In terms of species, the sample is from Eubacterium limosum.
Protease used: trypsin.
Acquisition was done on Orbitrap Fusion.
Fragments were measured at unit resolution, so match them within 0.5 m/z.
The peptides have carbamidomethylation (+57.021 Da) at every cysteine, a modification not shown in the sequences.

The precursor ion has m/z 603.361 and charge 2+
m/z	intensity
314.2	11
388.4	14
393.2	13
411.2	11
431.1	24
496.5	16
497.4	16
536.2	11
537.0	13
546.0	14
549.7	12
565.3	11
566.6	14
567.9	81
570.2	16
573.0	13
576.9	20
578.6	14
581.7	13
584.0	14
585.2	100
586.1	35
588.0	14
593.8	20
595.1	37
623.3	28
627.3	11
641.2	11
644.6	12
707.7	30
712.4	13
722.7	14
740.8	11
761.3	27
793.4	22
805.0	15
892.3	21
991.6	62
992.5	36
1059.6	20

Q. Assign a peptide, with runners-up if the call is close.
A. TIVVAVETFVK
Confidence: 0.99

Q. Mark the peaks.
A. b3 (314.2); y3 (393.2); y9^2 (496.5); b6-18 (565.3); y5 (623.3); b7 (712.4); y7 (793.4); y9 (991.6); y9+i (992.5); b10 (1059.6)

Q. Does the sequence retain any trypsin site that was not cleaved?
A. Missed sites: 0.